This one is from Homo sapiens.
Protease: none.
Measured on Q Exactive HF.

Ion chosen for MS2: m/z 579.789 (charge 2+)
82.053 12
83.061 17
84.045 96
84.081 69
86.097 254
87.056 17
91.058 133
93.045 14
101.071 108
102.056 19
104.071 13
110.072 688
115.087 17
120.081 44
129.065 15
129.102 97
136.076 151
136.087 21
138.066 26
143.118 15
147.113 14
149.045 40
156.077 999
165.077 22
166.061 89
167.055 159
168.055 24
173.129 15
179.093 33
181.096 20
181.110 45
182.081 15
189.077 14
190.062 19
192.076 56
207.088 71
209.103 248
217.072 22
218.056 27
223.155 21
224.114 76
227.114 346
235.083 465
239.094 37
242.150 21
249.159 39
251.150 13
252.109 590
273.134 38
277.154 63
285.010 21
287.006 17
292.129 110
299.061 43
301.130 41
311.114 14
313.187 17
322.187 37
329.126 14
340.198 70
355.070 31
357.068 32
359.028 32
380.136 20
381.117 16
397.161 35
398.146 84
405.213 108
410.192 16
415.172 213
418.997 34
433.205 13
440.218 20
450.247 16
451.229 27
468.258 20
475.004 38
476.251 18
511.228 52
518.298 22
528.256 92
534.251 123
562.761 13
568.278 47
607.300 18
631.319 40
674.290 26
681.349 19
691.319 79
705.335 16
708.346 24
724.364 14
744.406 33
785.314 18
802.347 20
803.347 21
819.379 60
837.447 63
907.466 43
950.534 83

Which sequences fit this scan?
NHYLYQIAH [99%]

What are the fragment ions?
imm. Q-NH3	84.045
imm. L/I	86.097
a1	87.056
imm. Q	101.071
imm. H	110.072
imm. Y	136.076
y1-H2O	138.066
y1	156.077
y2-H2O	209.103
a2	224.114
y2	227.114
b2-NH3	235.083
internal-QI	242.150
internal-YL-CO	249.159
b2	252.109
internal-HY-CO	273.134
internal-YL	277.154
internal-YQ	292.129
internal-HY	301.130
internal-QIA	313.187
y3-H2O	322.187
y3	340.198
b3-H2O	397.161
b3-NH3	398.146
internal-LYQ	405.213
b6++	410.192
b3	415.172
internal-YLY	440.218
y4-H2O	450.247
y4-NH3	451.229
y4	468.258
internal-YQIA	476.251
b4-NH3	511.228
internal-LYQI	518.298
b4	528.256
internal-YLYQ	568.278
y5	631.319
b5-NH3	674.290
b5	691.319
y6	744.406
b6-NH3	802.347
b6	819.379
y7	907.466

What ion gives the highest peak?
The ion observed at m/z 156.077 is y1. It represents the last residue (H), charge 1+.

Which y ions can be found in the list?
y1, y2, y3, y4, y5, y6 and y7.

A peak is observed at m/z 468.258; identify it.
The ion y4 accounts for m/z 468.258: the last 4 residues (QIAH), charge 1+.